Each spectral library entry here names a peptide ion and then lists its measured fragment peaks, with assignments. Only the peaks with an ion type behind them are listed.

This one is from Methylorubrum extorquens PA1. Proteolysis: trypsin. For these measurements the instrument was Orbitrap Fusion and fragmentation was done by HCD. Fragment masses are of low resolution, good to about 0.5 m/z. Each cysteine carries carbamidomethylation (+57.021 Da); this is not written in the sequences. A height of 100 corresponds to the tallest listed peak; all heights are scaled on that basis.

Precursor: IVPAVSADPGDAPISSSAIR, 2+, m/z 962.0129
[
[175.12,5%] (y(1))
[213.11,8%] (b(2))
[381.20,14%] (b(4))
[735.40,17%] (b(8)-18)
[830.52,19%] (y(8))
[831.46,7%] (y(8) 13C)
[856.10,58%] (y(18)^2)
[901.52,21%] (y(9))
[902.62,6%] (y(9) 13C)
[1170.60,100%] (y(12))
[1171.70,28%] (y(12) 13C)
[1285.66,21%] (y(13))
[1443.83,22%] (y(15))
]
Probability: 0.99

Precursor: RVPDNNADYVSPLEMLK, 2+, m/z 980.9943
[
[129.08,34%] (a(1) or y(1)-18)
[391.27,25%] (y(3))
[468.31,49%] (b(4))
[520.28,42%] (y(4))
[730.56,81%] (y(6))
[800.50,40%] (y(7)-17)
[817.51,76%] (y(7))
[851.57,30%] (b(15)^2)
[882.34,51%] (b(8))
[971.79,88%] (parent-18^2)
[1045.47,23%] (b(9))
[1079.74,25%] (y(9))
[1144.56,97%] (b(10))
[1231.65,100%] (b(11))
[1232.57,28%] (b(11) 13C)
[1493.81,31%] (y(13))
]
Probability: 0.99

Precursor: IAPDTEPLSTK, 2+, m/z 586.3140
[
[129.21,5%] (y(1)-18)
[157.14,10%] (a(2))
[185.11,12%] (b(2))
[335.25,3%] (y(3))
[485.37,18%] (y(9)-18^2)
[494.38,100%] (y(9)^2)
[545.36,19%] (y(5))
[546.52,3%] (y(5) 13C)
[674.47,5%] (y(6))
[775.47,19%] (y(7))
[776.49,4%] (y(7) 13C)
[872.49,3%] (y(8)-18)
[890.53,11%] (y(8))
[891.53,5%] (y(8) 13C)
[987.51,9%] (y(9))
[988.58,5%] (y(9) 13C)
]
Probability: 0.99

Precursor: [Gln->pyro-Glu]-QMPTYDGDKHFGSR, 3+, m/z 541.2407
[
[136.23,7%] (imm. Y)
[175.22,9%] (y(1))
[215.13,13%] (a(2))
[244.19,10%] (y(2)-18)
[301.23,7%] (y(3)-18)
[319.29,14%] (y(3))
[379.98,8%] (b(7)-18^2)
[452.19,30%] (y(8)^2)
[466.36,21%] (y(4))
[510.02,29%] (y(9)^2)
[579.01,8%] (b(10)^2)
[582.38,9%] (y(10)-18^2)
[591.41,100%] (y(10)^2)
[603.48,21%] (y(5))
[632.83,24%] (y(11)-18^2)
[641.89,64%] (y(11)^2)
[690.73,55%] (y(12)^2)
[1018.54,12%] (y(9))
[1181.69,8%] (y(10))
]
Probability: 0.99

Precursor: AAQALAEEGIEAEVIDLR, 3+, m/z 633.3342
[
[143.26,25%] (b(2))
[243.21,29%] (a(3))
[258.81,15%] (y(4)^2)
[288.14,100%] (y(2))
[342.02,40%] (b(4))
[403.30,48%] (y(3))
[421.55,18%] (b(9)^2)
[427.41,16%] (a(5))
[438.27,27%] (b(5)-17)
[455.18,37%] (b(5))
[456.33,14%] (b(5) 13C)
[516.47,89%] (y(4))
[517.43,15%] (y(4) 13C)
[526.37,25%] (b(6))
[615.54,60%] (y(5))
[744.54,57%] (y(6))
[745.57,16%] (y(6) 13C)
[815.53,83%] (y(7))
[816.55,22%] (y(7) 13C)
[841.45,35%] (b(9))
[944.77,54%] (y(8))
[954.54,18%] (b(10))
]
Probability: 0.99

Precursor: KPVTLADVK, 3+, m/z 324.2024
[
[147.05,78%] (y(1))
[226.10,44%] (b(2))
[228.15,20%] (y(2)-18)
[246.13,100%] (y(2))
[273.14,16%] (y(5)^2)
[305.75,14%] (b(6)^2)
[307.18,45%] (b(3)-18)
[361.24,17%] (y(3))
[426.26,55%] (b(4))
[427.30,21%] (b(4) 13C)
[432.21,38%] (y(4))
[433.19,11%] (y(4) 13C)
[539.32,11%] (b(5))
]
Probability: 0.98